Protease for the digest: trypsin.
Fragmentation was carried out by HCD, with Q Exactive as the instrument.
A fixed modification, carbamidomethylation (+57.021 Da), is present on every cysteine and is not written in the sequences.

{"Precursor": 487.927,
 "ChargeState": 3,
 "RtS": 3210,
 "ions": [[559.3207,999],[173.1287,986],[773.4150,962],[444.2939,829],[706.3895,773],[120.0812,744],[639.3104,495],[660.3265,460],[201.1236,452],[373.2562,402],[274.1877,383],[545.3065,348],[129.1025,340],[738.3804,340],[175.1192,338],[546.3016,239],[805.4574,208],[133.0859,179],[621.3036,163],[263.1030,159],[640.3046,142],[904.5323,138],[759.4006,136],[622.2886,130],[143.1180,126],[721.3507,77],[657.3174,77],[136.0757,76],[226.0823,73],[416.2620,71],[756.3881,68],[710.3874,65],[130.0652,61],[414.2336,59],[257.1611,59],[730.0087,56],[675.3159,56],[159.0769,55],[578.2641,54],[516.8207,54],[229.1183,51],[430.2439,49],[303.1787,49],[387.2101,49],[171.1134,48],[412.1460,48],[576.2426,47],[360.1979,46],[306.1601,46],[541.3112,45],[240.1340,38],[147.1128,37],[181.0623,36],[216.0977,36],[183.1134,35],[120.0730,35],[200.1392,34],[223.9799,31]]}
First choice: ENGEKVVFDAVVR
Match confidence: 99%
Other possibilities: nothing close
Theoretical neutral mass: 1460.7623 Da | Intensity explained: 53% | Bond coverage: 8 of 12 | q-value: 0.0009 | Observed mass: 1460.759 Da | Order not fixed by the main ion series: E1-K5
Fragment ions: y1+ 175.1192 | y2+ 274.1877 | y3+ 373.2562 | y4+ 444.2939 | y5+ 559.3207 | y6+ 706.3895 | y7+ 805.4574 | y8+ 904.5323 | b6+ 657.3174 | b7+ 756.3881 | y2-NH3+ 257.1611 | y5-H2O+ 541.3112 | b2-H2O+ 226.0823 | b4-H2O+ 412.1460 | b6-H2O+ 639.3104 | b7-H2O+ 738.3804 | a2+ 216.0977 | internal AV-CO 143.1180 | internal AV 171.1134 | internal FD 263.1030 | internal GEKV 414.2336 | immonium F 120.0812